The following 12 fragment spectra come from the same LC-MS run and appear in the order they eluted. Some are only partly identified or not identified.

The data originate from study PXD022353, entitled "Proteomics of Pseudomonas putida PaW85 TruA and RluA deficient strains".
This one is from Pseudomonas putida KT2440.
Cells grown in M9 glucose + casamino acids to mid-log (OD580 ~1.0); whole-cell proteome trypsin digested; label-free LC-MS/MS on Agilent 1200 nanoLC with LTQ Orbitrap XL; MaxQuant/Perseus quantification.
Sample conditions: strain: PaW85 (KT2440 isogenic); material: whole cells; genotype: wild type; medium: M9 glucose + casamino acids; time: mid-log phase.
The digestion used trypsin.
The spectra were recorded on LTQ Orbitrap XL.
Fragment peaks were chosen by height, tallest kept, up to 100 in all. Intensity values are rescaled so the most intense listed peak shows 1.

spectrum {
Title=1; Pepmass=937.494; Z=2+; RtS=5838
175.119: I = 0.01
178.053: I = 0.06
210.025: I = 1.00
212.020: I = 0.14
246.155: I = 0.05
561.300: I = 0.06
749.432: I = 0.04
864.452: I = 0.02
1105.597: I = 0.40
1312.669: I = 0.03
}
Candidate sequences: {"LALAASTQADRVDSVEAR at M+1": "60%"}
Marked peaks: y(1) (175.119), y(2) (246.155), y(5) (561.300), b(13) (1312.669)

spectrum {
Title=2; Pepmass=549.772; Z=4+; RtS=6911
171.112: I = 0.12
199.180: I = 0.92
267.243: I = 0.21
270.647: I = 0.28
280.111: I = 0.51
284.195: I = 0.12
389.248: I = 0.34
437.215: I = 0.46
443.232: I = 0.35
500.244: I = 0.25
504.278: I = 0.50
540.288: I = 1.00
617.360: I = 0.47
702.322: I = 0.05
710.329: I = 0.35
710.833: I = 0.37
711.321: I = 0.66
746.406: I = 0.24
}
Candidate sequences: {"C(+57.02)FEDNSLVKEQVELDGKGK at M+1": "60%"}
Marked peaks: y(4) (389.248), y(5) (504.278), y(6) (617.360), y(7) (746.406), a(2) (280.111)

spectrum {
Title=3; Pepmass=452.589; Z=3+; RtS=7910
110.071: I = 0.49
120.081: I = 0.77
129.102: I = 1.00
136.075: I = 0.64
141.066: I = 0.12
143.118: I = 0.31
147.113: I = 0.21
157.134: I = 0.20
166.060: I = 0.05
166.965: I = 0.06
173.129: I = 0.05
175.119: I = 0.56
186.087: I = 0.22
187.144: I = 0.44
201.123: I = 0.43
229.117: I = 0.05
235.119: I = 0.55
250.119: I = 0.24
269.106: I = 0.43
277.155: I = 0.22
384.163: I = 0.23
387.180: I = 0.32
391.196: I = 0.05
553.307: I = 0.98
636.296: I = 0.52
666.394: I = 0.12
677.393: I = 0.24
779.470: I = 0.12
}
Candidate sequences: {"GGALNYLIPHTAK at M+1": "45%", "GGALNYLLPHTAK at M+1": "45%"}
Marked peaks for the first candidate: y(1) (147.113), y(5) (553.307), y(5)^2 (277.155), y(6) (666.394), y(7) (779.470), b(3) (186.087), y(1)-H2O (129.102), y(2)-NH3 (201.123), LNY internal (391.196), Imm-H (110.071), Imm-Y (136.075)

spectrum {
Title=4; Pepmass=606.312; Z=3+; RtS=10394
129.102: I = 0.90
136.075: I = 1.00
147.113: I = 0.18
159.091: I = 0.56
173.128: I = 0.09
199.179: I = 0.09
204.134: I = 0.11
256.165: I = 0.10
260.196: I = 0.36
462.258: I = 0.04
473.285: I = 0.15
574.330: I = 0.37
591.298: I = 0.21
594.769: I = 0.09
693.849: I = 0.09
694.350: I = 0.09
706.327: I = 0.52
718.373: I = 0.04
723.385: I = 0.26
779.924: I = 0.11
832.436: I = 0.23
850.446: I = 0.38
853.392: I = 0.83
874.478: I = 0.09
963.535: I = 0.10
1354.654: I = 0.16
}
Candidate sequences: {"LGYKPGFSIFDESDIK at M+1": "90%"}
PTMs: none | Calculated mass: 1814.9091 Da | Explained intensity: 66% | Bonds covered: 7 of 15 | Protein's organism: Pseudomonas putida
Marked peaks: y(1) (147.113), y(2) (260.196), y(4) (462.258), y(5) (591.298), y(6) (706.327), y(7) (853.392), b(8) (850.446), b(9) (963.535), y(1)-H2O (129.102), b(8)-H2O (832.436), Imm-Y (136.075)

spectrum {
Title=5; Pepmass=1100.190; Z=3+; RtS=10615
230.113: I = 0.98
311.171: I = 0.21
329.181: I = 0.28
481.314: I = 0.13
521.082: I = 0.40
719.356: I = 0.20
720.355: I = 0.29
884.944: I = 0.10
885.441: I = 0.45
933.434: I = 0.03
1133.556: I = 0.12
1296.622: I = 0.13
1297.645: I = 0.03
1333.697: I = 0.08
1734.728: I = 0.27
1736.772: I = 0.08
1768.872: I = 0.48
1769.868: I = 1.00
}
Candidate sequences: {"RYGAEGEGLSLYC(+57.02)YDPDGNQVELKGPVVPGG at M+2": "55%"}
Marked peaks: y(3) (230.113), y(4) (329.181), b(9) (933.434), b(11) (1133.556), b(12) (1296.622), b(15) (1734.728), y(4)-H2O (311.171), y(14)-NH3 (1333.697)

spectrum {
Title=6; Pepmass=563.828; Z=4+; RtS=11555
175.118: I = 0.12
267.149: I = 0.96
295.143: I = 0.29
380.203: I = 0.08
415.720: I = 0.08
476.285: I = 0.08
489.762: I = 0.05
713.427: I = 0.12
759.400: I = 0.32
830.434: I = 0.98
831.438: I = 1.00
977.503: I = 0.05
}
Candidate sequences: {"LLRDGFGIGALPPALVDAELGR at M+2": "30%"}
Marked peaks: y(1) (175.118), y(7)^2 (380.203), b(7) (759.400)

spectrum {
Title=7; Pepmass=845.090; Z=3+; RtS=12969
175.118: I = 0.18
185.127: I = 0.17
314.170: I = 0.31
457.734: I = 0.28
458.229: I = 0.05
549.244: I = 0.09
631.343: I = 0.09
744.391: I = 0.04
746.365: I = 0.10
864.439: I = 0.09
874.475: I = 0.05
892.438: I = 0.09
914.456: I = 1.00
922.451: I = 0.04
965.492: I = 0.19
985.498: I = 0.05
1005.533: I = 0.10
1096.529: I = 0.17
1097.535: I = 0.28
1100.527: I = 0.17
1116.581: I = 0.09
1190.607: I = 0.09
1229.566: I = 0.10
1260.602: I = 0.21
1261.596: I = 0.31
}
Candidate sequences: {"TPHWALWLQGLEDAPADGQAVEK at M+1": "90%"}
PTMs: none | Calculated mass: 2531.2445 Da | Explained intensity: 52% | Bonds covered: 9 of 22 | Protein's organism: Pseudomonas putida
Marked peaks: y(6) (631.343), y(7) (746.365), y(9) (914.456), y(9)^2 (457.734), y(10) (985.498), y(11) (1100.527), y(12) (1229.566), b(7) (892.438), b(8) (1005.533), b(10) (1190.607), AL internal (185.127)

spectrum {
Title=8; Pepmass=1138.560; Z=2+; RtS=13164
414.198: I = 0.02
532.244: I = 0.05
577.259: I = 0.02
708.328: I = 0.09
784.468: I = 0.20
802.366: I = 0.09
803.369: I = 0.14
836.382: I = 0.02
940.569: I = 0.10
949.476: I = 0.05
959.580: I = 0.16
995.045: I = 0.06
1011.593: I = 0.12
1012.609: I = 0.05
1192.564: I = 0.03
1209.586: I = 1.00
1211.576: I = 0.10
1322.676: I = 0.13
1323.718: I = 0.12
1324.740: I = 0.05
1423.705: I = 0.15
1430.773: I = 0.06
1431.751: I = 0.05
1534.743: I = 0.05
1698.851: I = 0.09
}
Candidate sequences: {"LDANYFQTLPYLQNFNEGK at M+1": "90%"}
PTMs: none | Calculated mass: 2274.0957 Da | Explained intensity: 55% | Bonds covered: 8 of 18 | Protein's organism: Pseudomonas putida
Marked peaks: y(6) (708.328), y(7) (836.382), y(8) (949.476), y(10) (1209.586), y(11) (1322.676), y(12) (1423.705), y(14) (1698.851), b(4) (414.198), b(5) (577.259), y(10)-NH3 (1192.564), y(13)-NH3 (1534.743)

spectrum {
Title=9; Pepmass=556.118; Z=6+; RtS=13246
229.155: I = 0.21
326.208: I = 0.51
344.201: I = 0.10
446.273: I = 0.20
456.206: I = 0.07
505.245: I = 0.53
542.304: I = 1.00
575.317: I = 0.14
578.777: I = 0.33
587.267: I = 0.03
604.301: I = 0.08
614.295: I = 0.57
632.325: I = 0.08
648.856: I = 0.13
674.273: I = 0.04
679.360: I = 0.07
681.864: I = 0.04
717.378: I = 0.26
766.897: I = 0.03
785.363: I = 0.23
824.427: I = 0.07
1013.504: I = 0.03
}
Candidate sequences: {"AVEGTEFSILNDAFKGPTLIAFSNEHPGAAAR at M+1": "55%"}
Marked peaks: y(6) (542.304), y(7) (679.360), y(10)^2 (505.245), y(11)^2 (578.777), y(12)^2 (614.295), b(6) (587.267)

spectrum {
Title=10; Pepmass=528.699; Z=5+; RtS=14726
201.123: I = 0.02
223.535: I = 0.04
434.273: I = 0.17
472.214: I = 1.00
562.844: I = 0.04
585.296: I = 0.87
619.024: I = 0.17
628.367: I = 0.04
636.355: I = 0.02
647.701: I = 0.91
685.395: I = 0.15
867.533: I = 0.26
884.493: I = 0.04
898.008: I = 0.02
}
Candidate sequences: {"RAEDLLSTLREVMGSLPVRPATVK at M+1": "90%"}
PTMs: none | Calculated mass: 2637.4636 Da | Explained intensity: 92% | Bonds covered: 6 of 23 | Protein's organism: Pseudomonas putida
Marked peaks: y(8) (867.533), y(8)^2 (434.273), y(11)^2 (562.844), y(12)^2 (628.367), y(18)^3 (647.701), y(19)^3 (685.395), b(4) (472.214), b(5) (585.296), y(4)-NH3^2 (201.123)

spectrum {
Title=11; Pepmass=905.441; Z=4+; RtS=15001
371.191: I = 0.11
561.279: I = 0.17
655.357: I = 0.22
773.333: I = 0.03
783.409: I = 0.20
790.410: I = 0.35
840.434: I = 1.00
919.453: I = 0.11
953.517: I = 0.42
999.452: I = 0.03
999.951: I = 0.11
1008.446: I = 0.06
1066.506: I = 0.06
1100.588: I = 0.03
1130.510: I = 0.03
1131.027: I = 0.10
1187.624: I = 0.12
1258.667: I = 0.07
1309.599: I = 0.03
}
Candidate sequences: {"LEQWDTPYNLYHEPQTPFVASFIGQGYFIR at M+2": "50%", "LEQWDTPYN(+0.98)LYHEPQTPFVASFIGQGYFIR at M+1": "30%", "LEQWDTPYNLYHEPQ(+0.98)TPFVASFIGQGYFIR at M+1": "10%"}
Protein's organism: Pseudomonas putida
Marked peaks for the first candidate: y(5) (655.357), y(6) (783.409), y(7) (840.434), y(8) (953.517), y(9) (1100.588), y(10) (1187.624), y(11) (1258.667), b(3) (371.191), b(6) (773.333), b(16)^2 (1008.446), b(18)^2 (1130.510), b(16)-H2O^2 (999.452), b(16)-NH3^2 (999.951)

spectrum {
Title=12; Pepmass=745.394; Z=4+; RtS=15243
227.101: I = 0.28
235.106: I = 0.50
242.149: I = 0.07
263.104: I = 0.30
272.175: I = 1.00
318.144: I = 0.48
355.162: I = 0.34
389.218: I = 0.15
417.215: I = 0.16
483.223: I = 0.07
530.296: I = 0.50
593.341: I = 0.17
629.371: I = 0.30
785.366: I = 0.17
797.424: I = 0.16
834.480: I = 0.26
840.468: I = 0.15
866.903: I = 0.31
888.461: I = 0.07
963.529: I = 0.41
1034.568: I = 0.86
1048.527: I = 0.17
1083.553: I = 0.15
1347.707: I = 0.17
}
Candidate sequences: {"WIGSEFKPSTLTPEQQLAELQWFIK at M+2": "60%"}
Marked peaks: y(4) (593.341), y(6) (834.480), y(7) (963.529), y(8) (1034.568), b(12) (1347.707), a(2) (272.175), PEQ internal (355.162), PEQQ internal (483.223)